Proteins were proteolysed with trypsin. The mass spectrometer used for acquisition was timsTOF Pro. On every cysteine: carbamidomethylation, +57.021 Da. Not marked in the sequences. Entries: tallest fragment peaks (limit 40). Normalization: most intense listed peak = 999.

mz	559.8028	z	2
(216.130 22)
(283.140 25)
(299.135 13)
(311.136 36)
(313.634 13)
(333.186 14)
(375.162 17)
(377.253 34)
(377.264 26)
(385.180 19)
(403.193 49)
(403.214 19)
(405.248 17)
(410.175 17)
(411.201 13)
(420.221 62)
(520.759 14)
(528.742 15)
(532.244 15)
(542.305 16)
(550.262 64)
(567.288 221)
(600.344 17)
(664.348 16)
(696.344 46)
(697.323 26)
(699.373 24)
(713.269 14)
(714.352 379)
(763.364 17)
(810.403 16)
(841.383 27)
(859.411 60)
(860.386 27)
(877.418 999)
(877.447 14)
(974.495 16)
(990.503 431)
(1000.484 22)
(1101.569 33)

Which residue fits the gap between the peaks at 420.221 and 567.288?
Gap: 147.067 | Match: phenylalanine (F) | Residue mass: 147.068

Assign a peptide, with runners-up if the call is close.
KIYFFSGTR (confidence 0.98)

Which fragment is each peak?
int. YF at 311.136; y3+ at 333.186; a3+ at 377.253; y4-NH3+ at 403.193; b3+ at 405.248; y4+ at 420.221; y5-NH3+ at 550.262; y5+ at 567.288; y6-H2O+ at 696.344; y6-NH3+ at 697.323; b5+ at 699.373; y6+ at 714.352; y7-H2O+ at 859.411; y7-NH3+ at 860.386; y7+ at 877.418; y8+ at 990.503

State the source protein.
Olfactomedin-like protein 1 (olfml1, A0A6P6JEE6, Carassius auratus), residues 167 to 175; number of other genes with the same peptide: 13.

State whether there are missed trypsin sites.
1; cleavage was missed after K1.

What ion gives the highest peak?
The peak at m/z 877.418 is the ion y7+, which here means the last 7 residues (YFFSGTR), charge 1+.

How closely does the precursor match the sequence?
The expected m/z is 559.8033, making the error -0.9 ppm.